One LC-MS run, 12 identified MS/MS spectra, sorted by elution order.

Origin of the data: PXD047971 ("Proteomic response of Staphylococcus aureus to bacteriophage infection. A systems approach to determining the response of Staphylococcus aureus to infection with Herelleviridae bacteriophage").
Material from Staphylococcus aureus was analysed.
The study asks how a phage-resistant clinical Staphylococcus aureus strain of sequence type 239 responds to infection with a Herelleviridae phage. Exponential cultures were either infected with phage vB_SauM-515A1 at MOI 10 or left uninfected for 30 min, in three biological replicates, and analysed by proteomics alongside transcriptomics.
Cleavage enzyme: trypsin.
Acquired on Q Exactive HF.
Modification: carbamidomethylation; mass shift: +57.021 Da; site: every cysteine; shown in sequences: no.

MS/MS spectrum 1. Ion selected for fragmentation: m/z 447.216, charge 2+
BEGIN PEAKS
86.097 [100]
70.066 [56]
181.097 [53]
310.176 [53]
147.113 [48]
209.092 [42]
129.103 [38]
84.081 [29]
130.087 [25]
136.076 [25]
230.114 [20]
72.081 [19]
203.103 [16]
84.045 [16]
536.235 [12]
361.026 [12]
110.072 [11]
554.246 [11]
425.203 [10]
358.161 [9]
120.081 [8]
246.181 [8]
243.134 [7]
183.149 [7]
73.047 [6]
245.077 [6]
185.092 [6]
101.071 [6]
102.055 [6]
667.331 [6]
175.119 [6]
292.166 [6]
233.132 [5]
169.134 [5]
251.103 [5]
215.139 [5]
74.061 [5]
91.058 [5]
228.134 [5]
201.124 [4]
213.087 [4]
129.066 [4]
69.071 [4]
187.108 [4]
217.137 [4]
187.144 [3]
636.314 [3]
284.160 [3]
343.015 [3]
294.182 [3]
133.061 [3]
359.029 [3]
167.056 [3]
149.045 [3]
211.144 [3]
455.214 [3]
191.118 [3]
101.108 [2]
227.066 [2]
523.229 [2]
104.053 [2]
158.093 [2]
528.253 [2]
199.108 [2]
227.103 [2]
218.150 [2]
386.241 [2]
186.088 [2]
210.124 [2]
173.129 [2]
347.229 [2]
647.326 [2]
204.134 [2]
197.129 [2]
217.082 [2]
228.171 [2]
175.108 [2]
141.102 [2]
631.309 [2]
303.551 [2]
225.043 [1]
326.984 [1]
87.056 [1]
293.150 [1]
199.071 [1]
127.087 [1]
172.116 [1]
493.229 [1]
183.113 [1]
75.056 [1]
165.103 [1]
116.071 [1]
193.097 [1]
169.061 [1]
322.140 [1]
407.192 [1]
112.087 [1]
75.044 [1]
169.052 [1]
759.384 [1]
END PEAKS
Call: EPIEDYK
Certainty: 0.95
Marked peaks:
imm. P 70.066
imm. E-H2O 84.045
imm. K-NH3 84.081
imm. L/I 86.097
imm. K 101.108
a1 102.055
y1-H2O 129.103
y1-NH3 130.087
imm. Y 136.076
y1 147.113
internal-PI-CO 183.149
a2 199.108
b2-H2O 209.092
internal-PI 211.144
internal-IE-CO 215.139
internal-ED-CO 217.082
internal-ED-H2O 227.066
b2 227.103
internal-IE 243.134
internal-ED 245.077
y2-H2O 292.166
y2-NH3 293.150
y2 310.176
internal-IED 358.161
y3-H2O 407.192
y3 425.203
internal-PIED 455.214
y4-H2O 536.235
y4 554.246
y5 667.331

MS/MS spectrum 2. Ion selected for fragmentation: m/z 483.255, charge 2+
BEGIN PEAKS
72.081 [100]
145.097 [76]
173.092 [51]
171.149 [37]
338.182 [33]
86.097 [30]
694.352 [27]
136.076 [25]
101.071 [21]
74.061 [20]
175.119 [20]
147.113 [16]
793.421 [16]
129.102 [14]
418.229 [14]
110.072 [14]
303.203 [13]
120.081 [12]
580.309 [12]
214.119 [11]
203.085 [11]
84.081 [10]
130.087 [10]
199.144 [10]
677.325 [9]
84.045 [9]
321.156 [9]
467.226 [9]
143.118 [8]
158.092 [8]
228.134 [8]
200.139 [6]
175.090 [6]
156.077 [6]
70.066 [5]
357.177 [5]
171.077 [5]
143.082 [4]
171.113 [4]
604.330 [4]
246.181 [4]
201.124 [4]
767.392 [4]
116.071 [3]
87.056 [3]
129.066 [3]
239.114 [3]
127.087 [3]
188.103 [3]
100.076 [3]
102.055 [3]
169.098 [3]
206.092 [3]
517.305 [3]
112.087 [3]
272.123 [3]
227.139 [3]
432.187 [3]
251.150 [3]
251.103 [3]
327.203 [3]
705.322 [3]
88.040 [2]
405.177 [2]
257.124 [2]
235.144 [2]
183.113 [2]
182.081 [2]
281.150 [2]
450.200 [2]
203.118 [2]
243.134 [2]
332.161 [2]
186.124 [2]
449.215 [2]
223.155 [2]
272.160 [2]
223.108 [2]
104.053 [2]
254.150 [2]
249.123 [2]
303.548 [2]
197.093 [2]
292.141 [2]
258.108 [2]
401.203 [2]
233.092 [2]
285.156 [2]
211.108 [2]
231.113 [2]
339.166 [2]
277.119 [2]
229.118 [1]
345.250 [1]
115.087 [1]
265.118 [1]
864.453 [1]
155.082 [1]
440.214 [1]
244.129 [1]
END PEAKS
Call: TAVNLEYR
Certainty: 0.99
Marked peaks:
imm. V 72.081
a1 74.061
imm. E-H2O 84.045
imm. L/I 86.097
imm. N 87.056
imm. E 102.055
imm. R-NH3 112.087
imm. Y 136.076
internal-AV-CO 143.118
a2 145.097
b2-H2O 155.082
y1-NH3 158.092
internal-AV 171.113
b2 173.092
y1 175.119
internal-VN-CO 186.124
internal-NL-CO 200.139
internal-VN 214.119
internal-NL 228.134
internal-LE 243.134
b3-H2O 254.150
b3 272.160
internal-AVN 285.156
y2-NH3 321.156
internal-VNL 327.203
y2 338.182
y5-NH3(2+) 339.166
internal-NLE 357.177
y3-H2O 449.215
y3-NH3 450.200
y3 467.226
y4 580.309
y5-NH3 677.325
y5 694.352
y6 793.421
y7 864.453

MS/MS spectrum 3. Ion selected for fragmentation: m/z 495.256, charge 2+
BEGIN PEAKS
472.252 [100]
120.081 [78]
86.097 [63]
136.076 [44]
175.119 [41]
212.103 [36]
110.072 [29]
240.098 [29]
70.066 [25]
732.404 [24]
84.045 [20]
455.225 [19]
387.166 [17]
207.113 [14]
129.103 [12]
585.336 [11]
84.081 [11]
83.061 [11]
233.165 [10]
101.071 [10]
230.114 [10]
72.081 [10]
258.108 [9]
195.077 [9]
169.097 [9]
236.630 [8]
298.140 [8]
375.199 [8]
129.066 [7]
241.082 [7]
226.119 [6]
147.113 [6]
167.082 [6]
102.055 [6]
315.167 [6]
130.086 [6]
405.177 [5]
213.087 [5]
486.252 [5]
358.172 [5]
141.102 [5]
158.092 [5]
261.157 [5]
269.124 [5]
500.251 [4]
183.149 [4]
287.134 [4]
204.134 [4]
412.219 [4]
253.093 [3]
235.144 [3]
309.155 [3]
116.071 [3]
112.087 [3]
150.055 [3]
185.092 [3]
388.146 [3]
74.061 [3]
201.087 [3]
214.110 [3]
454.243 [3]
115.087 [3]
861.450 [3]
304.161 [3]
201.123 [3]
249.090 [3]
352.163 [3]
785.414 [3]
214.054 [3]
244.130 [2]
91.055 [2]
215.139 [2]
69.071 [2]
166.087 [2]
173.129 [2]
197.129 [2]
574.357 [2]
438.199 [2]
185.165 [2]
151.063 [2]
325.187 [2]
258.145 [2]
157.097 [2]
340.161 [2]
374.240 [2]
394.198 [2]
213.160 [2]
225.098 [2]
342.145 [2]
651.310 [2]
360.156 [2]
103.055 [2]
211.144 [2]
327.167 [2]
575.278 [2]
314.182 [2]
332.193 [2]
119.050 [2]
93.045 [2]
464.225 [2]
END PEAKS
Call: QEFIPAER
Certainty: 0.99
Marked peaks:
imm. P 70.066
imm. E-H2O 84.045
imm. L/I 86.097
a1 101.071
imm. E 102.055
imm. R-NH3 112.087
imm. F 120.081
internal-PA-CO 141.102
y1-NH3 158.092
internal-PA 169.097
y1 175.119
internal-IP-CO 183.149
internal-AE 201.087
internal-IP 211.144
a2 230.114
y4(2+) 236.630
b2-H2O 240.098
b2-NH3 241.082
b2 258.108
y2-NH3 287.134
internal-PAE 298.140
y2 304.161
y3-NH3 358.172
y3 375.199
b3-H2O 387.166
b3-NH3 388.146
b3 405.177
y4-H2O 454.243
y4-NH3 455.225
y4 472.252
precursor-H2O(2+) 486.252
b4-H2O 500.251
y5 585.336
y6 732.404
y7 861.450

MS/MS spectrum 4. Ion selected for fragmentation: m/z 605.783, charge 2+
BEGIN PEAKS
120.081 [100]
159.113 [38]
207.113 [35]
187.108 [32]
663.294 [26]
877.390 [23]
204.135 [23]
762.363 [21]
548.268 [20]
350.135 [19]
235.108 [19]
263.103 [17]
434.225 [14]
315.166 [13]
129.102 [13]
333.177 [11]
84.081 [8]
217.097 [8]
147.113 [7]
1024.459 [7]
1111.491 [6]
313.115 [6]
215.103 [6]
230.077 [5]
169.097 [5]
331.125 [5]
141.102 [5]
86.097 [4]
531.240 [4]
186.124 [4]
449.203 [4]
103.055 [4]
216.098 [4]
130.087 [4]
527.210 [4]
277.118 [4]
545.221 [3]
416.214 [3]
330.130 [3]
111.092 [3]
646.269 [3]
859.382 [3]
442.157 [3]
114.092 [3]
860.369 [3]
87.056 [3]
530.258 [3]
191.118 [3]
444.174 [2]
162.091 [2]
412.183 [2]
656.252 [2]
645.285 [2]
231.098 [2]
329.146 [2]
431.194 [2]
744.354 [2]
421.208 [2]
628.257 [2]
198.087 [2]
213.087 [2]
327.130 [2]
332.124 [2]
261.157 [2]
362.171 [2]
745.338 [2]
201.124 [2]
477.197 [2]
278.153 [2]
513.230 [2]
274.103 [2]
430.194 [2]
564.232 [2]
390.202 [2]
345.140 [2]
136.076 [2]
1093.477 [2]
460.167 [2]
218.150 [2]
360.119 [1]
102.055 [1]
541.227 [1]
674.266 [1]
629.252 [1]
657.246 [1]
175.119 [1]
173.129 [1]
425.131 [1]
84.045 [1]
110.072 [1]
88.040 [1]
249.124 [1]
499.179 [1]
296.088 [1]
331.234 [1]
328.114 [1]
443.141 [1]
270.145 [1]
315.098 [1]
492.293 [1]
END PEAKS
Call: VSFDVDNTEGK
Certainty: 0.99
Marked peaks:
imm. E-H2O 84.045
imm. K-NH3 84.081
imm. N 87.056
imm. D 88.040
imm. E 102.055
imm. F 120.081
y1-H2O 129.102
y1-NH3 130.087
y1 147.113
a2 159.113
b2-H2O 169.097
y2-H2O 186.124
b2 187.108
internal-NT-H2O 198.087
y2 204.135
internal-SF-CO 207.113
internal-TE-H2O 213.087
internal-DV 215.103
internal-NT 216.098
internal-SF-H2O 217.097
internal-DN 230.077
internal-TE 231.098
internal-SF 235.108
internal-FD 263.103
internal-DNT-H2O 313.115
y3-H2O 315.166
internal-NTE-H2O 327.130
internal-VDN 329.146
internal-DVD 330.130
internal-DNT 331.125
internal-SFD-H2O 332.124
y3 333.177
internal-NTE 345.140
internal-SFD 350.135
internal-FDV 362.171
y4-H2O 416.214
a4 421.208
y8-H2O(2+) 430.194
b4-H2O 431.194
y4 434.225
internal-DVDN 444.174
b4 449.203
internal-DNTE 460.167
internal-FDVD 477.197
b5-H2O 530.258
y5-NH3 531.240
b5 548.268
b6-H2O 645.285
y6-NH3 646.269
b6 663.294
y7-H2O 744.354
y7-NH3 745.338
y7 762.363
y8-H2O 859.382
y8 877.390
y9 1024.459
y10-H2O 1093.477
y10 1111.491

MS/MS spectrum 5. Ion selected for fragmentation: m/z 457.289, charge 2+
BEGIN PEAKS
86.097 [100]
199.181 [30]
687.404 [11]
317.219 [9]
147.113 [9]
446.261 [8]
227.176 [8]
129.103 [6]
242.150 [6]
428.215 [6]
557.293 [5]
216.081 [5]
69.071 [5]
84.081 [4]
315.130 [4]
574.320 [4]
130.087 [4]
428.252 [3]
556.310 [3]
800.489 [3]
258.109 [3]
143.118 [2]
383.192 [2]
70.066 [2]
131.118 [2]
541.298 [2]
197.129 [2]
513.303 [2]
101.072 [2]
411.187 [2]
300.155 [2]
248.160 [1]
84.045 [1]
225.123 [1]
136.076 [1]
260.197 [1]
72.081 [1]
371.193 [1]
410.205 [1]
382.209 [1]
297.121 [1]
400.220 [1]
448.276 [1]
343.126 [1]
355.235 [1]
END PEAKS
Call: ILIQEGIK
Certainty: 0.99
Marked peaks:
imm. E-H2O 84.045
imm. K-NH3 84.081
imm. L/I 86.097
imm. Q 101.072
y1-H2O 129.103
y1-NH3 130.087
y1 147.113
a2 199.181
b2 227.176
internal-IQ 242.150
internal-QE 258.109
y2 260.197
internal-QEG-H2O 297.121
internal-EGI 300.155
internal-QEG 315.130
y3 317.219
internal-LIQ 355.235
internal-IQE 371.193
internal-IQEG 428.215
y4-H2O 428.252
y4 446.261
y5-H2O 556.310
y5-NH3 557.293
y5 574.320
y6 687.404
y7 800.489

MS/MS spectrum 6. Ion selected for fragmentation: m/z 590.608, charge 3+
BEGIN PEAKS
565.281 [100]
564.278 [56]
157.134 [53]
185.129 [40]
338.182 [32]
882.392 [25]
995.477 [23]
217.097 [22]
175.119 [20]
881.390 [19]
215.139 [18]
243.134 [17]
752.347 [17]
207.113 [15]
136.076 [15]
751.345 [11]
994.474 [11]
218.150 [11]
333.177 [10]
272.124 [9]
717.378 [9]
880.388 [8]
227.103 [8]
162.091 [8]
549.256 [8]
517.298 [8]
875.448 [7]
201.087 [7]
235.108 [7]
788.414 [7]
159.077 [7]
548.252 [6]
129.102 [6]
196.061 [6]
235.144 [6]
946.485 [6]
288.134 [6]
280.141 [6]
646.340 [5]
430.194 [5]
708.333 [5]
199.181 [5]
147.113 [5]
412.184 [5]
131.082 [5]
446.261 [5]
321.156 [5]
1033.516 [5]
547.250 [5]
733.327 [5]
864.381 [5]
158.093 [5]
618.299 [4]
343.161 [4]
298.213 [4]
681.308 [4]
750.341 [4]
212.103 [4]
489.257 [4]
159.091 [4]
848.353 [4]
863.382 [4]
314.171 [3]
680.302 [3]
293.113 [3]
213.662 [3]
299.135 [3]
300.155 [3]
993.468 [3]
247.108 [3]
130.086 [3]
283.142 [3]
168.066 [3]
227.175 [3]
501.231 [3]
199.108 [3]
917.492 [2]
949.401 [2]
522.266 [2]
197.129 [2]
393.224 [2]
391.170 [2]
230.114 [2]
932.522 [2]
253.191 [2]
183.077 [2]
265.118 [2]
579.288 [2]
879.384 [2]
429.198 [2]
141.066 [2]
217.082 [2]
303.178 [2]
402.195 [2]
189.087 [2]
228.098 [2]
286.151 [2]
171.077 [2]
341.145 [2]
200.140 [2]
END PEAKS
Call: AAHLEGELTDDEWQR
Certainty: 0.90
Marked peaks:
y1-NH3 158.093
imm. W 159.091
y1 175.119
b3 280.141
y2-NH3 286.151
y2 303.178
b4 393.224
y3 489.257
b5 522.266
b6 579.288
y4 618.299
b7 708.333
y5 733.327
y6 848.353
y7 949.401
Probable co-eluting peptide: FSASAAEAIDAK (2+, m/z 590.80): y1 147.113, y2 218.150, b2 235.108, y3 333.177, y4 446.261, y5 517.298, y6 646.340, y7 717.378, y8 788.414, y9 875.448, y10 946.485, y11 1033.516

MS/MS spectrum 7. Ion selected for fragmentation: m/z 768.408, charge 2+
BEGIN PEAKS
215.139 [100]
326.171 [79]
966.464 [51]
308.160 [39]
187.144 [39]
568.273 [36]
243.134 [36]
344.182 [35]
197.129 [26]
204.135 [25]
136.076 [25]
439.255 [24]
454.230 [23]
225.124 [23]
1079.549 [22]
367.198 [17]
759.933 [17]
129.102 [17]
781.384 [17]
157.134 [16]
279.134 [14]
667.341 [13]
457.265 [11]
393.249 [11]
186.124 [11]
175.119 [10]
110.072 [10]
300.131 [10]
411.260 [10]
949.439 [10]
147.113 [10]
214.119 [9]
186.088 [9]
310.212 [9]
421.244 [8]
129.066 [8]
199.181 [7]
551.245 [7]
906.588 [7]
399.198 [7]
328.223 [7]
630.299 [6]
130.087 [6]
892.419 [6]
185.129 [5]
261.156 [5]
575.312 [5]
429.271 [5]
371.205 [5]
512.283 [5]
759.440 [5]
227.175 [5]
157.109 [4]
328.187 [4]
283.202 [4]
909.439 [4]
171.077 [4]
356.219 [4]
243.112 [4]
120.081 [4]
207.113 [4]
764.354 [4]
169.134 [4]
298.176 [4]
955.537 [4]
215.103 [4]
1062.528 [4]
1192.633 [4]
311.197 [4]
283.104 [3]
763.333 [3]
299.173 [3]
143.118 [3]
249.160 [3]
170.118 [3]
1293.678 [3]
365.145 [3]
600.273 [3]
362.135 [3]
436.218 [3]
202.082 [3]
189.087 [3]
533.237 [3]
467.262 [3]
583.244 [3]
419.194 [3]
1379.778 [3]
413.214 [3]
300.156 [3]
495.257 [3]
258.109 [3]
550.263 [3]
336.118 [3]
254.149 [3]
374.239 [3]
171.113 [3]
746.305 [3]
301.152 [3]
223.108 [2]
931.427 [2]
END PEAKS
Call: EITLLGQNVNSYGK
Certainty: 0.99
Marked peaks:
y1-H2O 129.102
y1-NH3 130.087
imm. Y 136.076
internal-LG-CO 143.118
y1 147.113
internal-LG 171.113
internal-GQ 186.088
y2-H2O 186.124
internal-LL-CO 199.181
internal-NS 202.082
y2 204.135
internal-NV 214.119
a2 215.139
b2-H2O 225.124
internal-LL 227.175
b2 243.134
internal-LGQ 299.173
internal-GQN 300.131
internal-VNS 301.152
internal-ITL-H2O 310.212
b3-H2O 326.171
internal-ITL 328.223
b3 344.182
internal-NSY 365.145
y3 367.198
internal-GQNV 399.198
internal-LGQN 413.214
a4 429.271
y4-H2O 436.218
b4-H2O 439.255
y4 454.230
b4 457.265
y5-H2O 550.263
y5-NH3 551.245
y5 568.273
y6 667.341
y7-NH3 764.354
y7 781.384
y8-NH3 892.419
y8 909.439
y9-NH3 949.439
y9 966.464
y10-NH3 1062.528
y10 1079.549
y11 1192.633
y12 1293.678

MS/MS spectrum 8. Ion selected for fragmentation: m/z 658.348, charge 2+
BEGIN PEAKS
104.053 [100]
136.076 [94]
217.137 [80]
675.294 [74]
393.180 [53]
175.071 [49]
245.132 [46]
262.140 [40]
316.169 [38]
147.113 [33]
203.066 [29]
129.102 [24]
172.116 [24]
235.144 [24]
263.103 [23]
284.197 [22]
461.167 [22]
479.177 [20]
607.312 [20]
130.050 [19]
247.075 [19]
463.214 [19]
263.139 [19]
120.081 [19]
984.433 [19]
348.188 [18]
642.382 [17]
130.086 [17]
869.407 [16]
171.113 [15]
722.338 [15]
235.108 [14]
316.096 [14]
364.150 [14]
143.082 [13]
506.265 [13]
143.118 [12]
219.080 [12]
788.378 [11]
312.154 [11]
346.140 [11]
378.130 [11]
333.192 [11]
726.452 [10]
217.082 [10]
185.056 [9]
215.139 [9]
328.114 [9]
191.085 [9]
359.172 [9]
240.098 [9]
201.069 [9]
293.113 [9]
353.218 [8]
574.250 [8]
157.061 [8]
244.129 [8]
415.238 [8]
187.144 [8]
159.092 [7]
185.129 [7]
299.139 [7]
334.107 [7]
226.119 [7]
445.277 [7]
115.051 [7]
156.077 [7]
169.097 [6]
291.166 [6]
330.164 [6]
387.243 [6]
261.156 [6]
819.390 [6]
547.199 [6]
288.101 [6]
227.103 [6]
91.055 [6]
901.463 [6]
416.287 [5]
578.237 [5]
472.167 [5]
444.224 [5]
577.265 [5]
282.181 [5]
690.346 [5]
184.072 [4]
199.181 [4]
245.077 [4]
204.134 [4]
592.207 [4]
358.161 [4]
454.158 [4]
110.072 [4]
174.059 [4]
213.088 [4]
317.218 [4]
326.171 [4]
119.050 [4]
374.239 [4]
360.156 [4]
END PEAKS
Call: MIAVLIPDDGSGK
Certainty: 0.99
Marked peaks:
imm. M 104.053
y1-H2O 129.102
y1-NH3 130.086
y1 147.113
y2 204.134
a2 217.137
b2 245.132
internal-IAV 284.197
y3 291.166
b3 316.169
internal-IPD 326.171
internal-PDD 328.114
y4 348.188
a4 387.243
b4 415.238
y5 463.214
internal-PDDGS 472.167
y6 578.237
y7 675.294
y8 788.378
y9 901.463

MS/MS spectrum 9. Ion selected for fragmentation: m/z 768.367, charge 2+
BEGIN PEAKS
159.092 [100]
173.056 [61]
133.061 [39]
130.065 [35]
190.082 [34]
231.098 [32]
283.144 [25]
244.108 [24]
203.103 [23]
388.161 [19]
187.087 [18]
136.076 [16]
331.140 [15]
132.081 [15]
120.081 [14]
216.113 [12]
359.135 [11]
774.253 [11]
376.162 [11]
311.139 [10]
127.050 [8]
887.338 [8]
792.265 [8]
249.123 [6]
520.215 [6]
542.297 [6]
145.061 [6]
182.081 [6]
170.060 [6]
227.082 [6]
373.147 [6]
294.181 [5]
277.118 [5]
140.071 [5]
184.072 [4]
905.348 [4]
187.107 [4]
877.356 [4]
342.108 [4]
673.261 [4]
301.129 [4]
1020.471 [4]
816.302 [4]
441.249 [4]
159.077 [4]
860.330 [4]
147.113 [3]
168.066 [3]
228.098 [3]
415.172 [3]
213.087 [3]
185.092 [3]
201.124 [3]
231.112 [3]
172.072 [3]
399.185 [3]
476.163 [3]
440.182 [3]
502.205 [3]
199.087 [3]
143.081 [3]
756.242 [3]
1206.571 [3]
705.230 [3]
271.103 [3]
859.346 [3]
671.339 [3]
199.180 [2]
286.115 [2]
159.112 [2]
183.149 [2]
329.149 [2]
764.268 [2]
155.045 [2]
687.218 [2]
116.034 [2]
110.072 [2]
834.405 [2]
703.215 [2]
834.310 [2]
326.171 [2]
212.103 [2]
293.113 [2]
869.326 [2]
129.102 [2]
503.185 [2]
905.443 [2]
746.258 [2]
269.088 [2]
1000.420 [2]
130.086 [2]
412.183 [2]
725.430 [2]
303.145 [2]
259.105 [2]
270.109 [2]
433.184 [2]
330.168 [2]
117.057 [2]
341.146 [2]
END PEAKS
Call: TEVSVDAYETFFK
Certainty: 0.99
Marked peaks:
imm. F 120.081
y1-H2O 129.102
y1-NH3 130.086
imm. Y 136.076
y1 147.113
a2 203.103
b2-H2O 213.087
b2 231.098
y2 294.181
b3 330.168
b4-H2O 399.185
y3 441.249
y4 542.297
y5 671.339
y6 834.405
y7 905.443
y8 1020.471
y10 1206.571

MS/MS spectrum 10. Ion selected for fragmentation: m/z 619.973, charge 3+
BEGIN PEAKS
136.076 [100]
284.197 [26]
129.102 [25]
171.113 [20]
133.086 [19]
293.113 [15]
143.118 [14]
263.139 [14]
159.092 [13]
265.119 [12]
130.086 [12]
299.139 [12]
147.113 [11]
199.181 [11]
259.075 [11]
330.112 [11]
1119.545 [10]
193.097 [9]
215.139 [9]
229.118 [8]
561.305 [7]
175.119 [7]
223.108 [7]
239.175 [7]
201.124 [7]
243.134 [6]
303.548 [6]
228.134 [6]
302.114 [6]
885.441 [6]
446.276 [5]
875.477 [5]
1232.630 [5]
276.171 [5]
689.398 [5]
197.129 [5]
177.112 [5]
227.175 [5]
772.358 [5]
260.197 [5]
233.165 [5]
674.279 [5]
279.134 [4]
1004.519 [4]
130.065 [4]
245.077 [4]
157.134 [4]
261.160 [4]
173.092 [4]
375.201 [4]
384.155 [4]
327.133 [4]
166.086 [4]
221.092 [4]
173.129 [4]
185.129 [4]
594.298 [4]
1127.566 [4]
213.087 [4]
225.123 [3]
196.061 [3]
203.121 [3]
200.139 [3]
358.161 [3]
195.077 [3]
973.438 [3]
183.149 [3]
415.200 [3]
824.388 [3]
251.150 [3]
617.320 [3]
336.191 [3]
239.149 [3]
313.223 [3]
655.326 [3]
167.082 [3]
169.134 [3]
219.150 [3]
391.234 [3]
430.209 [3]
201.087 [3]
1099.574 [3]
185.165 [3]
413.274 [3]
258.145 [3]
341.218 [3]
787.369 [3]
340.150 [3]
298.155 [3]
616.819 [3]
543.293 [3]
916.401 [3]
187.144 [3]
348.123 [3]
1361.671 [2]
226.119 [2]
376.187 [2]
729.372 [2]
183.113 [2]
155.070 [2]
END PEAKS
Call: LGYYEIDEWKDWLK
Certainty: 0.99
Marked peaks:
y1-H2O 129.102
y1-NH3 130.086
imm. Y 136.076
a2 143.118
y1 147.113
imm. W 159.092
b2 171.113
y2 260.197
internal-EID-H2O 340.150
internal-EID 358.161
internal-GYY 384.155
internal-DWL 415.200
internal-WKD 430.209
y3 446.276
y4-H2O 543.293
y4 561.305
y9(2+) 616.819
y9(2+) 13C 617.320
y5 689.398
y6 875.477
y7 1004.519
y8 1119.545
y9 1232.630
y10 1361.671

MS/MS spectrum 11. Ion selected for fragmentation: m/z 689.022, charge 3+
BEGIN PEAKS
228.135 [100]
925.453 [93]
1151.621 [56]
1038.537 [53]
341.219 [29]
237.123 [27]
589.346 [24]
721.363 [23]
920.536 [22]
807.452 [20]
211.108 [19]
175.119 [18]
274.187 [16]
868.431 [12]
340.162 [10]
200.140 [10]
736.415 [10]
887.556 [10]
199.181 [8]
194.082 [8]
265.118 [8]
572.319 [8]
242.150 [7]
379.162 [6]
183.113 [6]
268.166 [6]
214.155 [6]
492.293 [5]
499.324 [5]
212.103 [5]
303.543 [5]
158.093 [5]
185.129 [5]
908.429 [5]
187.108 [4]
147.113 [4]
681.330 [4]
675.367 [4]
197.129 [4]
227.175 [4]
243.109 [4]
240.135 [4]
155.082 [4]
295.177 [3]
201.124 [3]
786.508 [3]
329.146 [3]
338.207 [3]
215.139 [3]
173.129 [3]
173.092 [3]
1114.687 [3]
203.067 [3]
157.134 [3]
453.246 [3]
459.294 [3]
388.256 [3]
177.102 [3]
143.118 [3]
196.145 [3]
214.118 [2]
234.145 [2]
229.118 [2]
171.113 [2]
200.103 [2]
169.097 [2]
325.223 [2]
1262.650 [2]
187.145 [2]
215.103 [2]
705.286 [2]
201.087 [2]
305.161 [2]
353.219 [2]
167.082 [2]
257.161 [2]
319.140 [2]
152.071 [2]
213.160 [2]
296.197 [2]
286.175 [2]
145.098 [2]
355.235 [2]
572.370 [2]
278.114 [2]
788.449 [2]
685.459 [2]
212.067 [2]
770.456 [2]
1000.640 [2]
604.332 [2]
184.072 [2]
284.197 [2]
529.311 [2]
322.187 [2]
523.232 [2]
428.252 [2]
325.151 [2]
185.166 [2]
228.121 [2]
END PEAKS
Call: SDYPNQINNVLAFPGIFR
Certainty: 0.99
Marked peaks:
y1-NH3 158.093
y1 175.119
b2 203.067
y5(2+) 295.177
y2-NH3 305.161
y2 322.187
y4 492.293
y5-NH3 572.319
y5 589.346
b6 705.286
y6 736.415
y7 807.452
y8 920.536
Probable co-eluting peptide: TYNITTLLAAAVK (2+, m/z 689.90): y1 147.113, b2 265.118, b3 379.162, y4 388.256, y5 459.294, y7 685.459, y8 786.508, y9 887.556, y10 1000.640, y11 1114.687

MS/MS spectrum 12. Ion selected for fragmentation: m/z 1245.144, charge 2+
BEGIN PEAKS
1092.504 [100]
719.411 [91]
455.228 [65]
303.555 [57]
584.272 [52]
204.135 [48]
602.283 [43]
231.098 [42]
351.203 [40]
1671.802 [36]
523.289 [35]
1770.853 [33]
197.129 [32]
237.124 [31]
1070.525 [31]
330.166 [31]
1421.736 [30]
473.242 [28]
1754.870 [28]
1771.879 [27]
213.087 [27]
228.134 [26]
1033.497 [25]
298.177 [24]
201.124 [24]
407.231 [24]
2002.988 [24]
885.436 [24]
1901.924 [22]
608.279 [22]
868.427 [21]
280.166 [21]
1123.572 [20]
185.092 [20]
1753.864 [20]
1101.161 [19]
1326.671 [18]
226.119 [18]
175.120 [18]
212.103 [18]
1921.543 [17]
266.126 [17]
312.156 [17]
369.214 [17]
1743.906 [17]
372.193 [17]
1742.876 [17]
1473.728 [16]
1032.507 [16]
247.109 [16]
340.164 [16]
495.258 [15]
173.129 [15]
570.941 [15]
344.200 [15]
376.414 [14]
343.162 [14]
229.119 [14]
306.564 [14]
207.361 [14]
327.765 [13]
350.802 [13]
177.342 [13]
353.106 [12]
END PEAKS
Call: (-17.03)-QFITEVTTFLHQENVPVTAFGK
Certainty: 0.90
Marked peaks:
y2 204.135
internal-PVT-H2O 280.166
internal-PVT 298.177
internal-TEV-H2O 312.156
internal-TEV 330.166
internal-ENV 343.162
a3 344.200
y3 351.203
internal-PVTA 369.214
b3 372.193
b4-H2O 455.228
b4 473.242
y5 523.289
b5-H2O 584.272
b5 602.283
y7 719.411
b8-H2O 885.436
b9-H2O 1032.507
b9-NH3 1033.497
y12 1326.671
b14 1671.802
b15-NH3 1753.864
b15-NH3 13C 1754.870